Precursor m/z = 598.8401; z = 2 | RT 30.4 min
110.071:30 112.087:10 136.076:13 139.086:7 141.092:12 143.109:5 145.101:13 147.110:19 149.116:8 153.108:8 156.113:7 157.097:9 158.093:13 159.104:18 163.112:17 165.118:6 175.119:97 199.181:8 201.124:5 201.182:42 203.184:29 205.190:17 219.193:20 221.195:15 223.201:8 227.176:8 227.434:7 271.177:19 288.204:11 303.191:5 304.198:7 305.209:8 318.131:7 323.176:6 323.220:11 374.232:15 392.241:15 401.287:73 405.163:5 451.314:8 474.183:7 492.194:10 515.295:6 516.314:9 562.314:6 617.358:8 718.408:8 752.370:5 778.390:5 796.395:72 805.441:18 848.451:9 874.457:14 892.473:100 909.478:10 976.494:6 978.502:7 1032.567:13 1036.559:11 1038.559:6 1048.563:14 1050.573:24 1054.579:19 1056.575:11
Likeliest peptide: (itraq8)-SSTTDILR
Match confidence: 0.99
Modifications: an iTRAQ 8-plex tag on the N-terminus
Formula: C43[13C]7H89N14[15N]O18
Precursor mass error: -4.9 ppm
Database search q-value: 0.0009
Fragment ions:
110.071 30 ?
112.087 10 R-NH3 immonium
136.076 13 ?
139.086 7 ?
141.092 12 ?
143.109 5 ?
145.101 13 ?
147.110 19 ?
149.116 8 ?
153.108 8 ?
156.113 7 ?
157.097 9 ?
158.093 13 y1-NH3
159.104 18 ?
163.112 17 ?
165.118 6 ?
175.119 97 y1
199.181 8 ?
201.124 5 ?
201.182 42 ?
203.184 29 ?
205.190 17 ?
219.193 20 ?
221.195 15 ?
223.201 8 ?
227.176 8 ?
227.434 7 ?
271.177 19 y2-NH3
288.204 11 y2
303.191 5 ?
304.198 7 ?
305.209 8 cleaved tag
318.131 7 internal TTD
323.176 6 ?
323.220 11 ?
374.232 15 ?
392.241 15 b1
401.287 73 y3
405.163 5 internal STTD
451.314 8 ?
474.183 7 ?
492.194 10 ?
515.295 6 ?
516.314 9 y4
562.314 6 b3-H2O
617.358 8 y5
718.408 8 y6
752.370 5 ?
778.390 5 b5-H2O
796.395 72 b5
805.441 18 y7
848.451 9 ?
874.457 14 ?
892.473 100 ?
909.478 10 b6
976.494 6 ?
978.502 7 ?
1032.567 13 ?
1036.559 11 ?
1038.559 6 ?
1048.563 14 ?
1050.573 24 ?
1054.579 19 ?
1056.575 11 ?

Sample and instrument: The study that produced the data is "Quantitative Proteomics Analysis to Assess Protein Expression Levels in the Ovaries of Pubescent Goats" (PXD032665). The sample was prepared from Capra hircus. Sample conditions: strain: Anhui white goat; material: ovary; itraq mix: prepubertal and pubertal ovaries. Digestion of the proteins employed trypsin. Instrument = Q Exactive HF.